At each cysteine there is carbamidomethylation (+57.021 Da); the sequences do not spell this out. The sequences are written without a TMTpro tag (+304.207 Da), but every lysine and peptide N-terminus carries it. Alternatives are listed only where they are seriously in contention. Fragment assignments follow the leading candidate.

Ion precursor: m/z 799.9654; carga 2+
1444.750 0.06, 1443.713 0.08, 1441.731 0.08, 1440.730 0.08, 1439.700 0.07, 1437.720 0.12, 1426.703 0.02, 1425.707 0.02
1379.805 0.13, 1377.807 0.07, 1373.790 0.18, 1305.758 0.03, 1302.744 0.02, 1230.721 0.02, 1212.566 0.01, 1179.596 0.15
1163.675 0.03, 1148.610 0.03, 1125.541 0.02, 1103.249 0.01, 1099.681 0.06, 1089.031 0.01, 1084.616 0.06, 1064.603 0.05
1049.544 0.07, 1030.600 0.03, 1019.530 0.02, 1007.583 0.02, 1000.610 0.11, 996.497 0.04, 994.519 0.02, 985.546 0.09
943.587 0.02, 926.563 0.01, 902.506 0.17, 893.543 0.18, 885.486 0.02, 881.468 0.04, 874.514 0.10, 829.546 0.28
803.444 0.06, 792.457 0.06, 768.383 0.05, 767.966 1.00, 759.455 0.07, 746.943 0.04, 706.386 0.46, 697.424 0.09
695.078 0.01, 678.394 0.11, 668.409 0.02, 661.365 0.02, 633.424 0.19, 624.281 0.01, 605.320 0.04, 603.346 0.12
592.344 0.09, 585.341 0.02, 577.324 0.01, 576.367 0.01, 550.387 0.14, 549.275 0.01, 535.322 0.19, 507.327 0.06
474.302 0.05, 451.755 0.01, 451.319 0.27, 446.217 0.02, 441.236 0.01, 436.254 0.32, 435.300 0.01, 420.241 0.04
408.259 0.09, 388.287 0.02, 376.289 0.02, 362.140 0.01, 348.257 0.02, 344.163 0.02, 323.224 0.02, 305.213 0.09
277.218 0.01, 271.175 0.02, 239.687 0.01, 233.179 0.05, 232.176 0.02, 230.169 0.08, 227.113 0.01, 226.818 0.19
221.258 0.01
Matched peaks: 451.32 y(1); 550.39 y(2); 697.42 y(3); 893.54 y(5); 1007.58 y(6); 1064.60 y(7); 1163.68 y(8); 436.25 b(1); 535.32 b(2); 592.34 b(3); 706.39 b(4); 803.44 b(5); 902.51 b(6); 1049.54 b(7); 1148.61 b(8); 633.42 y(3)-CH4SO; 829.55 y(5)-CH4SO; 943.59 y(6)-CH4SO; 1000.61 y(7)-CH4SO; 1099.68 y(8)-CH4SO; 885.49 b(6)-NH3; 985.55 b(7)-CH4SO; 1084.62 b(8)-CH4SO; 408.26 a(1); 507.33 a(2); 678.39 a(4); 874.51 a(6); 767.97 precursor-CH4SO++; 344.16 int PVM(+15.99); 305.21 cleaved tag
Peptide: MVGNPVM(+15.99)VK
How sure: 99%
Modified residues: oxidation on M7
Molecular formula: C58[13C]14H125N13[15N]4O18S2
Precursor error: -1.2 ppm
Matched intensity: 64%
Cleavages seen: 8 of 8
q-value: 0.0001
Protein: FecR protein domain-containing protein (Bd2642, Q6MJX4)
Residues: 169-177
Organism: Bdellovibrio bacteriovorus
Order not shown by the fragments: none
Apparently also in the isolation window: DGQYIDESVLR (2+), giving 474.30 y(4); 603.35 y(5); 605.32 b(3); 768.38 b(4); 881.47 b(5); 994.52 y(8); 996.50 b(6); 1125.54 b(7); 1179.60 y(10); 1212.57 b(8)

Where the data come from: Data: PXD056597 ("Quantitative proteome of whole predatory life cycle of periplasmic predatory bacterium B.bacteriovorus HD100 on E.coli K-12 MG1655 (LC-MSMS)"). The sample material stems from Bdellovibrio bacteriovorus HD100. Recorded for this sample: strain: HD100 and K-12 MG1655; material: cell pellet; genotype: wild type; medium: Ca/HEPES buffer. The protein sample was treated with trypsin for digestion. Measurements were performed with Orbitrap Fusion Lumos as the instrument.